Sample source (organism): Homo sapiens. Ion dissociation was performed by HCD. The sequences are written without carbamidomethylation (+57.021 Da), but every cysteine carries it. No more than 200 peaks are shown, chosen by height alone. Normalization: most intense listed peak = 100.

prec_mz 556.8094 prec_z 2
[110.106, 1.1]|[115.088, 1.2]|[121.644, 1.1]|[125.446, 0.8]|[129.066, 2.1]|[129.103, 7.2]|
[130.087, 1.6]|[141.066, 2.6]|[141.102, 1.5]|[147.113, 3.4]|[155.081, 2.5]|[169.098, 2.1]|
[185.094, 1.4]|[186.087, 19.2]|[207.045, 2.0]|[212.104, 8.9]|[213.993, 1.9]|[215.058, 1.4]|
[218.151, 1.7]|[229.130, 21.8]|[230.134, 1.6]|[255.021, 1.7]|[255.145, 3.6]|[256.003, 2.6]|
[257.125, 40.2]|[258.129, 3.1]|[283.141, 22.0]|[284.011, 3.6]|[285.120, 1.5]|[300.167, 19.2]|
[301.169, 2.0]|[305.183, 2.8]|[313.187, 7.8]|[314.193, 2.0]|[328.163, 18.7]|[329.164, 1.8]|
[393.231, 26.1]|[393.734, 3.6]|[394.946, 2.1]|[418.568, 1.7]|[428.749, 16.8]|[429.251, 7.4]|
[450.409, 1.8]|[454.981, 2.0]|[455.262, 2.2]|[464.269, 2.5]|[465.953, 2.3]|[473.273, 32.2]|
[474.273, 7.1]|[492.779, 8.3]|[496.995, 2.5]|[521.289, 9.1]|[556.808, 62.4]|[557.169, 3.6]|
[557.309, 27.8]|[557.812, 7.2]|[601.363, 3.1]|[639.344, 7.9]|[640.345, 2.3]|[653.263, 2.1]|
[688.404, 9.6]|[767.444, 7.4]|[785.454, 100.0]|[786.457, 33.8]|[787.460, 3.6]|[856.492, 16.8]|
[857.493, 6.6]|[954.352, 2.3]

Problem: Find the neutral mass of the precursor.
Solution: Evaluating 2 × (m/z − 1.00728) gives 1111.604 Da.

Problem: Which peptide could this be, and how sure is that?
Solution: AGGAAPSKPASAK
How sure: very high
Other contenders: none

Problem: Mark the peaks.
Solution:
129.066: b2
129.103: y1-18
130.087: y1-17
141.102: int AP-28
147.113: y1
169.098: int AP
185.094: int PS
186.087: b3
218.151: y2
229.130: a4
230.134: a4 isotope
257.125: b4
258.129: b4 isotope
300.167: a5
301.169: a5 isotope
305.183: y3
313.187: int PSK
314.193: int PSK isotope
328.163: b5
329.164: b5 isotope
393.231: y8^2
393.734: y8^2 isotope
428.749: y9^2
429.251: y9^2 isotope
455.262: y5-18
464.269: y10^2
473.273: y5
474.273: y5 isotope
492.779: y11^2
521.289: y12^2
556.808: p^2
557.309: p^2 isotope
557.812: p^2 2nd isotope
601.363: y6
688.404: y7
767.444: y8-18
785.454: y8
786.457: y8 isotope
787.460: y8 2nd isotope
856.492: y9
857.493: y9 isotope

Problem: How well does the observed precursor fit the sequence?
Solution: Error +5.1 ppm vs. calculated m/z 556.8066.

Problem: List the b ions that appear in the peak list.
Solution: b2, b3, b4 and b5.